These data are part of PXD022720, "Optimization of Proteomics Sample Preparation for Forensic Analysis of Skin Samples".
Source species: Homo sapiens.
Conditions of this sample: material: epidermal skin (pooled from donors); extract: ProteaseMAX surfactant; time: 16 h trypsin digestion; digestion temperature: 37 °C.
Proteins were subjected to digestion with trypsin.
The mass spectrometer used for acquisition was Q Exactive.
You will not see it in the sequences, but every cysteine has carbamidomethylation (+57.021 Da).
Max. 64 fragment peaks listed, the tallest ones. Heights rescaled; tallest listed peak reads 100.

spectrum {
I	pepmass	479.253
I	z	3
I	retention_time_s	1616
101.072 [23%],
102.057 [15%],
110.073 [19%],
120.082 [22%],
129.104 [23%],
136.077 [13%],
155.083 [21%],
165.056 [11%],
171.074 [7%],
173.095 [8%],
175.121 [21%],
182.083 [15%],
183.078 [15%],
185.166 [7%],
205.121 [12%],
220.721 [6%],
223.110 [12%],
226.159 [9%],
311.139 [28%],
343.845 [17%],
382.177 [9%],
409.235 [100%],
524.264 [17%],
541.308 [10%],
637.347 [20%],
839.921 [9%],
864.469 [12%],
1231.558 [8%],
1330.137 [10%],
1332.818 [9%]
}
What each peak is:
175.121 → y(1) +R
409.235 → y(3) +PH
205.121 → y(3) 2+
524.264 → y(4) +D
637.347 → y(5) +I
183.078 → b(2)-H2O
311.139 → b(3)-H2O
382.177 → b(4)-H2O
102.057 → a(1)
173.095 → a(2)
101.072 → immonium Q
110.073 → immonium H
Putative IDs:
1) EAQAATGGIIDPHR [0.90]
Modifications: none
Molecular formula: C60H98N20O21
Monoisotopic mass: 1434.7215 Da
Explained intensity: 57%
Bond coverage: 4 of 13
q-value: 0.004
From protein: Desmoplakin (DSP, P15924)
Organism: Homo sapiens
Peptide ends: one end was not made by the enzyme